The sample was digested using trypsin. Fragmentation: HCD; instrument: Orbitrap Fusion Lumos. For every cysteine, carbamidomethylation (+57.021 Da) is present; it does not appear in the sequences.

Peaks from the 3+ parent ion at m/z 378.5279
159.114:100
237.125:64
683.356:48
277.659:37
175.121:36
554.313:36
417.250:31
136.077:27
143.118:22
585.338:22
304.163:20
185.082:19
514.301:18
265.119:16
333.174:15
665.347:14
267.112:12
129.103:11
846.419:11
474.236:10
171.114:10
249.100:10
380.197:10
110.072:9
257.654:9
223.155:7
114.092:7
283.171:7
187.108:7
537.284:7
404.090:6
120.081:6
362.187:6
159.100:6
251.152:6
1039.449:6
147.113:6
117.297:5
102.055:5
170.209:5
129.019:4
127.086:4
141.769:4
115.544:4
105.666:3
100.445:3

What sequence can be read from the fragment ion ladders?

The precursor has m/z 378.5279 and charge 3+, which gives a neutral mass of 1132.562 Da.

y-ion series, C-terminus onward, starting at 19.018 (water plus a proton):
y1 175.121: +156.103 = R
y2 304.163: +129.042 = E
y3 417.250: +113.087 = L/I
y4 554.313: +137.063 = H
y5 683.356: +129.043 = E
y6 846.419: +163.063 = Y
Remaining mass between the last y ion and MH+: 287.15 = a gap consistent with M + R

Sequence with mass gaps: {287.15}YEHLER. L is written for L/I.

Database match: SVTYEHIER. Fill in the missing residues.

Gap 287.15 -> SVT (287.148)
Total: 1132.551 Da calculated, 1132.562 Da from the precursor.

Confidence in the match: 99%
Peak labels: y1 175.121; y2 304.163; y3 417.250; y4 554.313; y4 2+ 277.659; y5 683.356; y6 846.419; y7 2+ 474.236; b2 187.108; y4-NH3 537.284; y5-H2O 665.347; y5-H2O 2+ 333.174; a2 159.114; int TY-CO 237.125; int EH-H2O 249.100; int HI 251.152; int TY 265.119; int EH 267.112; int EHI-H2O 362.187; int EHI 380.197; Imm-E 102.055; Imm-H 110.072; Imm-Y 136.077